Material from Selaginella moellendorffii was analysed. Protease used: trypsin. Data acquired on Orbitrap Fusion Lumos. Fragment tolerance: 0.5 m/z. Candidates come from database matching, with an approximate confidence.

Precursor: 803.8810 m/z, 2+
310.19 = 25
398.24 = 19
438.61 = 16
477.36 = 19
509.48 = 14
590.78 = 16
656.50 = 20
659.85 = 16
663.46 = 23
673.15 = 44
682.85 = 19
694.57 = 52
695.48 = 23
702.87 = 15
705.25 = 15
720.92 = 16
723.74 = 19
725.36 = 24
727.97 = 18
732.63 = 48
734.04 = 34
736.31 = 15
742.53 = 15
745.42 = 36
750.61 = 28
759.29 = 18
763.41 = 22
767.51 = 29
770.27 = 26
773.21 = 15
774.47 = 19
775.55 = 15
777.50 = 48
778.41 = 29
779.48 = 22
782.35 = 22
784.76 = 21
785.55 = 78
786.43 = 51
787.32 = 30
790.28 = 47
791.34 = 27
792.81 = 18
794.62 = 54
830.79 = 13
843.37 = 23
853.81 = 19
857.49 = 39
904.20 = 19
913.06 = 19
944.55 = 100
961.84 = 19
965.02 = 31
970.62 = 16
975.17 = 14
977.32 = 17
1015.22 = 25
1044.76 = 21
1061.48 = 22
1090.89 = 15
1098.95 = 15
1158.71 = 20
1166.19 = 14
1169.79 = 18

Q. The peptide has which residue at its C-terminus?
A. K, lysine.

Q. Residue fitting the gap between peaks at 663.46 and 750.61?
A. The interval measures 87.15 and matches serine (S), residue mass 87.03.

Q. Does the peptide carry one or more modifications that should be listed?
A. Nope.

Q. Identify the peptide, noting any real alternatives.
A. VYWDVSYGGAAQYK [99%]

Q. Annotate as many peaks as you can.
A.
944.55  y9
794.62  precursor-H2O^2+
694.57  y7
673.15  y12^2+
857.49  y8
750.61  b6
310.19  y2
663.46  b5
695.48  y7 isotope
1158.71  y11
1169.79  b11
970.62  b8
509.48  y4

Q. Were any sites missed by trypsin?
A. None.